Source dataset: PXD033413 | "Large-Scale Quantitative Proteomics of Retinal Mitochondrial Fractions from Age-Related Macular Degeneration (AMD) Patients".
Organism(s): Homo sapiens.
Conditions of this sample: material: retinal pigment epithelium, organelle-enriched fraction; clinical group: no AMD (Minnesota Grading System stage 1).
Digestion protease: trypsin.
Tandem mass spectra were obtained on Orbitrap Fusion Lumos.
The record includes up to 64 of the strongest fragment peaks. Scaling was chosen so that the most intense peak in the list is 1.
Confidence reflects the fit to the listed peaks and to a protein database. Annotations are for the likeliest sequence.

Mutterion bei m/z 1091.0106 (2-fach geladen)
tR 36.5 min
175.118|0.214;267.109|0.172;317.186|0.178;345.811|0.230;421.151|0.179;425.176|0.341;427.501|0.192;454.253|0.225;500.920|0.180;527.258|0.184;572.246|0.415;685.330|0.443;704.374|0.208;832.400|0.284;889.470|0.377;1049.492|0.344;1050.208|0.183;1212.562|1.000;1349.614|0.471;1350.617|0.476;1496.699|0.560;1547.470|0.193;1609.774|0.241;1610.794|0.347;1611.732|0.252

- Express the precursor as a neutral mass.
  The neutral mass is 2180.007 Da, from (m/z − 1.00728) × 2.

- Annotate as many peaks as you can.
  {"175.118": "y1", "267.109": "int. HE", "425.176": "b4", "454.253": "y4", "527.258": "int. HEFL", "572.246": "b5", "685.330": "b6", "832.400": "b7", "889.470": "y8", "1049.492": "y9", "1212.562": "y10", "1349.614": "y11", "1350.617": "y11 iso1", "1496.699": "y12", "1609.774": "y13"}

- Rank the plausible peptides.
  SAHEFLFHYC[Carbamidomethyl]GQHLHAAR [near certain]

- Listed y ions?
  y1, y4, y8, y9, y10, y11, y12 and y13.

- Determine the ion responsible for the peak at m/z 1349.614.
  The m/z 1349.614 peak is y11, meaning the last 11 residues (HYCGQHLHAAR), charge 1+.